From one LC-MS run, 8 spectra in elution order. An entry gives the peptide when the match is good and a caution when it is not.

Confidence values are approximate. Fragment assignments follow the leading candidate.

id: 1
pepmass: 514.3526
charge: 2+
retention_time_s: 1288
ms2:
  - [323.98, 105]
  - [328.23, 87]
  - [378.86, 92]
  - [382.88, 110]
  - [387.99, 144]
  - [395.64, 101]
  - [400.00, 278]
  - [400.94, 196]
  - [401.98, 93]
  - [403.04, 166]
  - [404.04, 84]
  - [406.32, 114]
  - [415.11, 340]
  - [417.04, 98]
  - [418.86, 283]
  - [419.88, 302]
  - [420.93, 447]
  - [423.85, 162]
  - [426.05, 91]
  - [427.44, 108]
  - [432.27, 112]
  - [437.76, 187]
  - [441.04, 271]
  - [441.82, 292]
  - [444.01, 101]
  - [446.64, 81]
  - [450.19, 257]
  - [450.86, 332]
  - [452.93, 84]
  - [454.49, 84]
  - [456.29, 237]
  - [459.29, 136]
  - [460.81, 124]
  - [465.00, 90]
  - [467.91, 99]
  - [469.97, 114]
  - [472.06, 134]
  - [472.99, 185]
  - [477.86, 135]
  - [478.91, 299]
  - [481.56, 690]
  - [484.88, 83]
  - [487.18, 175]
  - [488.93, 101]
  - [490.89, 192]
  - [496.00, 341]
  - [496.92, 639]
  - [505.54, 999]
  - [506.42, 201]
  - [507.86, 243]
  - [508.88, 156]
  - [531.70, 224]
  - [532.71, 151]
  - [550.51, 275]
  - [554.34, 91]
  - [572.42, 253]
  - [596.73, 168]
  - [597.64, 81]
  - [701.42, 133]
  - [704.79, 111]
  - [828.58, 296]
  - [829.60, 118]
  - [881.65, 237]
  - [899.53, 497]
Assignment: not identified

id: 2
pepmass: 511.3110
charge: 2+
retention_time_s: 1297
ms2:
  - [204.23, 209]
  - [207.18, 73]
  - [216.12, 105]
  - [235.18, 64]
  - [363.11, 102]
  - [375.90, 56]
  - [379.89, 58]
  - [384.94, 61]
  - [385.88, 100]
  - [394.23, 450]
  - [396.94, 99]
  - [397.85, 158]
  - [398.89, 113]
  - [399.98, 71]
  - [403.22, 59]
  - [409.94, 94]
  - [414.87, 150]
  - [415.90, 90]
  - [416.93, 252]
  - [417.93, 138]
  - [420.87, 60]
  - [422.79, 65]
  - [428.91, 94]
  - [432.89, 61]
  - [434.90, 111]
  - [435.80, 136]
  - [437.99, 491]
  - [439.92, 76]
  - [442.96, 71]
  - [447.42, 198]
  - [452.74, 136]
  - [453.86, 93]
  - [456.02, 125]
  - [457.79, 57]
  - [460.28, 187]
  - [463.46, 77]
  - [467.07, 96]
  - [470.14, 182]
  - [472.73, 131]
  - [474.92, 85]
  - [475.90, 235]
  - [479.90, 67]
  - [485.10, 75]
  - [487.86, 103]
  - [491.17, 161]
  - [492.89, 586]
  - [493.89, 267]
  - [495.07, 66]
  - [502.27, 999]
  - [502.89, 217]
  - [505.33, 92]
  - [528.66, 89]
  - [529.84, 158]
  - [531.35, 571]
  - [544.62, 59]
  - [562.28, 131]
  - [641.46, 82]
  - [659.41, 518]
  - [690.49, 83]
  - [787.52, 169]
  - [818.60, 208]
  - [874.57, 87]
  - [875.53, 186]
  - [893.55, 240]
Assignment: none found

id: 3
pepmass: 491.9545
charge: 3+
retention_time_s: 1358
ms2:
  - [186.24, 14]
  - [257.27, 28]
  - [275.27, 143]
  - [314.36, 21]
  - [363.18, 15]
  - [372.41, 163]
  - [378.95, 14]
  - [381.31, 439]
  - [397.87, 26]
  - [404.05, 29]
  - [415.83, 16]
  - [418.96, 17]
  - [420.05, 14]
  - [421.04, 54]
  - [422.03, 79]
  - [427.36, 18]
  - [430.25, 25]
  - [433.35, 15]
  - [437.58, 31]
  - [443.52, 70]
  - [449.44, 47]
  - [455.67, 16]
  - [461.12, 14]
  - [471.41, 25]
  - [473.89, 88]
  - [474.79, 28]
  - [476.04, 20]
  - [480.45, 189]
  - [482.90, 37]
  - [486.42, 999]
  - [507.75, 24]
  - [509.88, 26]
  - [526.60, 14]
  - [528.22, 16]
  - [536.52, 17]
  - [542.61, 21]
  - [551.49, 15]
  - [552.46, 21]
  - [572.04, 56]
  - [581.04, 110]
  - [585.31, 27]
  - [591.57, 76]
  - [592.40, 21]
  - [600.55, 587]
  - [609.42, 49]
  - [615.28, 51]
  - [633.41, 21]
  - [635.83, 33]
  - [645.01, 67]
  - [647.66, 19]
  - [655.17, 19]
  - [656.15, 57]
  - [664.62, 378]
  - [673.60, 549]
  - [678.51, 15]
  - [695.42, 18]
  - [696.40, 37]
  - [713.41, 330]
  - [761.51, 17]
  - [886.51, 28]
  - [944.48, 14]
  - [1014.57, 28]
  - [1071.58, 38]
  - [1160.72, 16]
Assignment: no peptide assigned

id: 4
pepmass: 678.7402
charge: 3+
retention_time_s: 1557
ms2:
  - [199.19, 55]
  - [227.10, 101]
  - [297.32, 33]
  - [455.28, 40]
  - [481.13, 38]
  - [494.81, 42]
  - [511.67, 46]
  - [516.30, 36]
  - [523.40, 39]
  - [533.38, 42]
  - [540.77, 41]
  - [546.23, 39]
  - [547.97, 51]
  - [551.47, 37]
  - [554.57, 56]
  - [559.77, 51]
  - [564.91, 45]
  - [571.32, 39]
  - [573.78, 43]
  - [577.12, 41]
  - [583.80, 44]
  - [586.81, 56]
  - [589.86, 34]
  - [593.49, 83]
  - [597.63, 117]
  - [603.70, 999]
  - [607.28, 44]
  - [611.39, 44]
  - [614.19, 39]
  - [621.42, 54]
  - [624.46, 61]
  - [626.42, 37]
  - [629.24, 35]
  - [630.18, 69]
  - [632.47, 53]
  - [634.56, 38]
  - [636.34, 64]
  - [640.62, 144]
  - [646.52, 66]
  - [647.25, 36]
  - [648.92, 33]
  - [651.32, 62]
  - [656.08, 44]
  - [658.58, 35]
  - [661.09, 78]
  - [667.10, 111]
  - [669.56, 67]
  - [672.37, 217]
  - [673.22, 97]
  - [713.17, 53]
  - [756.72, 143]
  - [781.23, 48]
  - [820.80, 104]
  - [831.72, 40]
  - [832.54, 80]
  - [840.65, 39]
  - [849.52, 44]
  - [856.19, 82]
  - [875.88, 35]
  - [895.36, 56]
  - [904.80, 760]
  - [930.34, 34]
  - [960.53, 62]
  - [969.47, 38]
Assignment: unassigned

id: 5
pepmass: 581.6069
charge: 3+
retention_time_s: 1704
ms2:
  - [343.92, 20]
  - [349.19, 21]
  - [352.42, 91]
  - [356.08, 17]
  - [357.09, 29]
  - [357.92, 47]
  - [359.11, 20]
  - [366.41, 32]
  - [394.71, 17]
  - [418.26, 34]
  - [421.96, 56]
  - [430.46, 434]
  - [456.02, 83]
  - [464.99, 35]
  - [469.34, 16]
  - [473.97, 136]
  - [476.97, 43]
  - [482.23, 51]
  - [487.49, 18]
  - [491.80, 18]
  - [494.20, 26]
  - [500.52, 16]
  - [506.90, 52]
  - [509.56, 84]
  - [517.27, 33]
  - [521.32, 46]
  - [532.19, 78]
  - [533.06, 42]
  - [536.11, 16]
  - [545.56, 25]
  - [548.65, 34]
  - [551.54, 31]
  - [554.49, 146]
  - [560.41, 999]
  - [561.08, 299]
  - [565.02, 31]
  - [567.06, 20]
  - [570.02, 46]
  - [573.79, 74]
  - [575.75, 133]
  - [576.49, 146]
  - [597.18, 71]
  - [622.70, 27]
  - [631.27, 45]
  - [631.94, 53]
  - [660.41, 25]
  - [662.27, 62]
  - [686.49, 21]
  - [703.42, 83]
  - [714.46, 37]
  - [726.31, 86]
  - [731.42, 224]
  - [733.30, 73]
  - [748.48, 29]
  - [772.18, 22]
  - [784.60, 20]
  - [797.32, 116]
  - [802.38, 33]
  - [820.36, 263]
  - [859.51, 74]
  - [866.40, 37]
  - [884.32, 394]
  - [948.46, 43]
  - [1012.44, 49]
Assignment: not identified

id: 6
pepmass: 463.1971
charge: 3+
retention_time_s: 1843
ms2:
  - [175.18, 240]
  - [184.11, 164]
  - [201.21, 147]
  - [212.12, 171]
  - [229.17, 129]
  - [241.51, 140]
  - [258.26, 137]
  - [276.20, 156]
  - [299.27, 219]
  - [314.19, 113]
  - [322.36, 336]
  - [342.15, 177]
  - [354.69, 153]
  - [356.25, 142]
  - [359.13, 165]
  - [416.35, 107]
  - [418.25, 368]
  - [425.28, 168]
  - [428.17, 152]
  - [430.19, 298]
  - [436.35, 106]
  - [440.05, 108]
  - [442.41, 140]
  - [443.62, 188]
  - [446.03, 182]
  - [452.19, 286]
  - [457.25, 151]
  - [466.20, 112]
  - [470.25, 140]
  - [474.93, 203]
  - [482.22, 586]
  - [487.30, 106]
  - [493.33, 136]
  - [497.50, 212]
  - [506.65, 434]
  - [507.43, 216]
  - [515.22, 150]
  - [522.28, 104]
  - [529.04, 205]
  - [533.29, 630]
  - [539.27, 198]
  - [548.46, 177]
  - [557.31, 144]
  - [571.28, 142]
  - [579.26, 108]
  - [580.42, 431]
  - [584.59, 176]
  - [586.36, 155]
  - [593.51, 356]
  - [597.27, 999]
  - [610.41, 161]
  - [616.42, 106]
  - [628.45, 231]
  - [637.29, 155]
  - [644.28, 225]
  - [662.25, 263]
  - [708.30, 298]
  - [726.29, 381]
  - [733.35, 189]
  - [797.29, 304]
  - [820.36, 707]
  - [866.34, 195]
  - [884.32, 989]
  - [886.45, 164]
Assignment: no reliable match

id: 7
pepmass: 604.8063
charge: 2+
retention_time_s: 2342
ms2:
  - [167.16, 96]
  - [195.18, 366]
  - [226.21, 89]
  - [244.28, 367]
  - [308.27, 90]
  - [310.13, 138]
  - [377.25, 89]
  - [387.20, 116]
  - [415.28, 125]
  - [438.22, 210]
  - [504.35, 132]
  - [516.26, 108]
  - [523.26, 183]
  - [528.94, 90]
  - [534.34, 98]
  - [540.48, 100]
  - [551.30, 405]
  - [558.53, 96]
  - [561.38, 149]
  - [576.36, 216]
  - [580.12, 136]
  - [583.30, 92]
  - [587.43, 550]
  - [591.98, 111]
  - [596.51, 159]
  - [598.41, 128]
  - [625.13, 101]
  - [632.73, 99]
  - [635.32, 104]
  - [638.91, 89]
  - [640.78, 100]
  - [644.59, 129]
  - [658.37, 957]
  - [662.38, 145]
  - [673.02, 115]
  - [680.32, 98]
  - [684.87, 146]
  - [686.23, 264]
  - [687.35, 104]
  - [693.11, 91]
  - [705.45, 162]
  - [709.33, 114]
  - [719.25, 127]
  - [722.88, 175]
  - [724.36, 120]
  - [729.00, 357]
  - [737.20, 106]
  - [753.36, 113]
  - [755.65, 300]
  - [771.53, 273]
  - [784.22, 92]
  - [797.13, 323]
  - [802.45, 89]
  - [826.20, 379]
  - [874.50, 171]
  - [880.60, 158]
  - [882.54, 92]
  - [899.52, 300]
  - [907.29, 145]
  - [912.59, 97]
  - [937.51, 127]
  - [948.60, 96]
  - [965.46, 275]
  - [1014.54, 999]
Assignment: unidentified

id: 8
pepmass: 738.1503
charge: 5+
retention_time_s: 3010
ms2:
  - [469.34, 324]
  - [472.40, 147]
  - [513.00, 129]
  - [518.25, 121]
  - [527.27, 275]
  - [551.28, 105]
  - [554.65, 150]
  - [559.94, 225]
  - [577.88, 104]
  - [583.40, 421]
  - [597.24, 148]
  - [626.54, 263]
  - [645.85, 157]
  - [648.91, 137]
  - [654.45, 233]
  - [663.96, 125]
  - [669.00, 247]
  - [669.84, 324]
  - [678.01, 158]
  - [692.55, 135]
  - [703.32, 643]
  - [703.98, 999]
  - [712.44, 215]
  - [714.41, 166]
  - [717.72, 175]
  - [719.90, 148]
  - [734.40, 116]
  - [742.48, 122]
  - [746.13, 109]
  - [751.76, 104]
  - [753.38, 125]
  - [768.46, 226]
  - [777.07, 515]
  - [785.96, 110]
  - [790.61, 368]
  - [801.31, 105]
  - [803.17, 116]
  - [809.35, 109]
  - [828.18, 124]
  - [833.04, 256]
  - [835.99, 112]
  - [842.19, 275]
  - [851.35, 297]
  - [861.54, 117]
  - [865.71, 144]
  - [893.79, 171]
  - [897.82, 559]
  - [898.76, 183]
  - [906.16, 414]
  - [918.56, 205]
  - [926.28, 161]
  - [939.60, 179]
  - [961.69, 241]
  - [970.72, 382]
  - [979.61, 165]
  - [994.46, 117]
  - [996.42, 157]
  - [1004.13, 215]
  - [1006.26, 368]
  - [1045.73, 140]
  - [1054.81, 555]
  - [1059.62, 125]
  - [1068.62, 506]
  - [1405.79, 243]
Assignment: no peptide assigned

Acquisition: The biological material was derived from Pogona vitticeps. Tissue homogenized in RIPA buffer with protease inhibitors, trypsin digestion, nanoLC C18 60 min gradient, Orbitrap Fusion Lumos positive DDA, HCD with ion-trap MS2, label-free quantification, Mascot search. The proteins had been digested by trypsin. Instrument used: Orbitrap Fusion Lumos. MS2 resolution: low (0.5 m/z tolerance).